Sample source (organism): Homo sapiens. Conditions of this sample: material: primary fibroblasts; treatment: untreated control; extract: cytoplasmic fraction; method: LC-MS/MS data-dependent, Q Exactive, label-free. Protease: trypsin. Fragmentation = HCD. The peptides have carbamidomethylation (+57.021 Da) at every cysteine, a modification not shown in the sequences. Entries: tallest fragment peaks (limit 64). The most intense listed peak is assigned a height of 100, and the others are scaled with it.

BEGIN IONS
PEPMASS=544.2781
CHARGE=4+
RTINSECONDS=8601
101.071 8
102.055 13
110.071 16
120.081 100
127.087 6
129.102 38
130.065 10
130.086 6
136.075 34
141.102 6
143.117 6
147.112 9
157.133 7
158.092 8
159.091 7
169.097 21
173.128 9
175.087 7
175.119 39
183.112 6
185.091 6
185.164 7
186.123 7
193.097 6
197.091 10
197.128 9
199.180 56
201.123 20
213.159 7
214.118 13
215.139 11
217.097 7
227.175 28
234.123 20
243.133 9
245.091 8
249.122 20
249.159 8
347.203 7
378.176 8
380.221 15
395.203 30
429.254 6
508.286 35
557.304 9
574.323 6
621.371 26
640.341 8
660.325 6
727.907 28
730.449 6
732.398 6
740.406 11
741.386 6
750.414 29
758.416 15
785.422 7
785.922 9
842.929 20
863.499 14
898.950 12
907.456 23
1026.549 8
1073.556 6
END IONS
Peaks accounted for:
- 102.055: immonium E
- 120.081: immonium F
- 136.075: immonium Y
- 158.092: y1-NH3
- 175.119: y1
- 186.123: a2
- 197.091: b2-NH3
- 199.180: internal-LL-CO
- 214.118: b2
- 215.139: internal-LE-CO
- 227.175: internal-LL
- 243.133: internal-LE
- 378.176: y3-NH3
- 395.203: y3
- 429.254: internal-SRGK
- 508.286: y4
- 621.371: y5
- 727.907: y12++
- 732.398: y6-H2O
- 750.414: y6
- 785.422: y13++
- 785.922: y13++ isotope
- 842.929: y14++
- 863.499: y7
- 898.950: y15-NH3++
- 907.456: y15++
Shortlist:
1. VNFEDDSRGKYLELLGYR: 99%
PTMs: none
Share of listed intensity explained: 60%
Backbone bonds with an ion: 11 of 17
Stretches of unproven order: V1-N2, S7-Y11, G16-Y17